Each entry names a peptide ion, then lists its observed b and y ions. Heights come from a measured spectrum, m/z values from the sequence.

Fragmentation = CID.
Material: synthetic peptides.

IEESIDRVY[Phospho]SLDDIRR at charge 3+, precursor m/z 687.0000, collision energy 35
222.656 28 y3++
243.134 19 b2
280.169 26 y4++
331.220 4 y2
337.683 6 y5++
372.177 13 b3
394.225 4 y6++
422.214 2 b7++
437.741 13 y7++
444.304 29 y3
459.209 9 b4
471.748 4 b8++
559.331 43 y4
572.293 11 b5
593.263 7 b9++
608.790 25 y9++
636.779 27 b10++
674.358 18 y5
693.321 3 b11++
744.354 16 y11++
787.442 8 y6
800.896 11 y12++
808.348 92 b13++
843.421 27 b7
844.412 64 y13++
864.890 6 b14++
874.474 10 y7
908.933 100 y14++
942.489 7 b8
942.941 55 b15++
973.454 46 y15++
1117.504 5 y8
1185.519 5 b9
1216.572 2 y9
1272.551 2 b10
1385.635 2 b11
1500.662 11 b12
1615.689 16 b13

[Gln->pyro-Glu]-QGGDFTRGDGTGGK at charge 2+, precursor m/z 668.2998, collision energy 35
204.134 2 y2
261.156 6 y3
341.109 7 b4
362.203 3 y4
401.678 8 b8++
419.225 40 y5
424.715 3 y9++
459.191 1 b9++
488.178 2 b5
498.249 100 y10++
534.252 2 y6
555.762 2 y11++
584.273 2 y12++
589.225 4 b6
591.273 12 y7
745.326 9 b7
747.374 5 y8
802.348 2 b8
848.422 6 y9
917.375 69 b9
974.396 6 b10
1075.444 10 b11
1132.465 9 b12
1189.487 16 b13

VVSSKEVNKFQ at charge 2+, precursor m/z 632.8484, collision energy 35
199.144 11 b2
286.176 9 b3
294.145 38 y2
315.676 4 b6++
373.208 7 b4
382.701 2 y6++
422.240 18 y3
446.748 18 y7++
486.280 29 b9++
490.264 23 y8++
501.303 14 b5
533.780 100 y9++
536.283 32 y4
559.814 80 b10++
583.314 32 y10++
635.351 2 y5
729.414 30 b7
764.394 59 y6
843.457 14 b8
892.489 21 y7
971.552 55 b9
979.521 11 y8
1066.553 43 y9
1118.620 41 b10

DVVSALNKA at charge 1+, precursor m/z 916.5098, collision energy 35
314.171 12 b3
332.193 24 y3
401.203 10 b4
445.277 34 y4
472.240 33 b5
516.314 23 y5
585.324 100 b6
603.346 63 y6
699.367 47 b7
702.414 32 y7
801.483 46 y8
827.462 15 b8

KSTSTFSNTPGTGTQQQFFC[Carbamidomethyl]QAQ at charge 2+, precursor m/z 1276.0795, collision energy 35
505.262 2 b5
506.203 6 y4
554.767 2 b11++
652.330 8 b6
653.271 9 y5
739.362 4 b7
800.340 7 y6
853.405 11 b8
876.413 1 b17++
928.398 8 y7
954.453 62 b9
1023.482 2 b19++
1051.505 4 b10
1056.457 8 y8
1103.497 4 b20++
1108.527 5 b11
1167.526 12 b21++
1184.515 18 y9
1203.045 25 b22++
1209.575 17 b12
1266.596 1 b13
1342.584 9 y11
1367.644 9 b14
1443.632 3 y12
1495.702 14 b15
1500.654 5 y13
1597.706 100 y14
1623.761 14 b16
1698.754 14 y15
1751.819 18 b17
1812.797 5 y16
1898.888 15 b18
1899.829 15 y17

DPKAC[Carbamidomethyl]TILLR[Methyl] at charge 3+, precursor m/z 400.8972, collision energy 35
189.135 7 y1
208.155 6 y3++
213.087 1 b2
264.697 5 y4++
286.628 3 b5++
302.219 24 y2
315.221 2 y5++
337.152 11 b6++
393.694 42 b7++
395.236 15 y6++
415.303 100 y3
430.755 6 y7++
450.236 19 b8++
494.802 2 y8++
506.778 2 b9++
528.387 8 y4
543.329 1 y9++
572.250 2 b5
629.434 1 y5
673.297 13 b6
786.381 6 b7